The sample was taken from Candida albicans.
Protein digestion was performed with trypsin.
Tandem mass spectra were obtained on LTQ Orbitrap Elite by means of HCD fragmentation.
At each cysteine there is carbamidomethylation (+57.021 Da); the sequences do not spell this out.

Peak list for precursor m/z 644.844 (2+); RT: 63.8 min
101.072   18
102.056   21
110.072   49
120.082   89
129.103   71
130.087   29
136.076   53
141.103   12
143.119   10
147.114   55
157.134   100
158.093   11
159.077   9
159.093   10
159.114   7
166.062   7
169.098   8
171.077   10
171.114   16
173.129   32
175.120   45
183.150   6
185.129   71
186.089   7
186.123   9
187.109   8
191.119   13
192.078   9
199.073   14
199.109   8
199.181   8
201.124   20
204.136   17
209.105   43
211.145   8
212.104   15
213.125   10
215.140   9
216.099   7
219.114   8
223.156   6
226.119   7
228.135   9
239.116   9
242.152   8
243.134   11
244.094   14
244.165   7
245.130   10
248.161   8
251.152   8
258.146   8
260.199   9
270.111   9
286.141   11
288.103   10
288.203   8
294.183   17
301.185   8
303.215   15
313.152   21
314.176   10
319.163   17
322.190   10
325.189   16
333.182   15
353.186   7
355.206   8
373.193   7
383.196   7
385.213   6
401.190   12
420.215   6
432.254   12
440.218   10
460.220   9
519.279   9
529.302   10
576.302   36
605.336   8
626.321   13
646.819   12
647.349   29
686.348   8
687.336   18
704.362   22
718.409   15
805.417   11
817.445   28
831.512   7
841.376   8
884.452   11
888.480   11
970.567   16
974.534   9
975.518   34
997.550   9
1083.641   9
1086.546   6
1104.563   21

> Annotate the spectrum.
* 101.07 = imm. Q
* 102.06 = imm. E
* 129.10 = y1-H2O
* 130.09 = y1-NH3
* 147.11 = y1
* 157.13 = a2
* 185.13 = b2
* 258.15 = y2-H2O
* 286.14 = int VGE
* 314.18 = b3
* 333.18 = y3
* 383.20 = b4-H2O
* 432.25 = y4
* 519.28 = y5
* 576.30 = y6
* 686.35 = y7-H2O
* 687.34 = y7-NH3
* 704.36 = y7
* 817.45 = y8
* 888.48 = y9
* 975.52 = y10
* 1086.55 = y11-H2O
* 1104.56 = y11

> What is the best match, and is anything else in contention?
  ALESALQGSVGEK (confident, 99%)

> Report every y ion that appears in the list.
y1, y3, y4, y5, y6, y7, y8, y9, y10 and y11.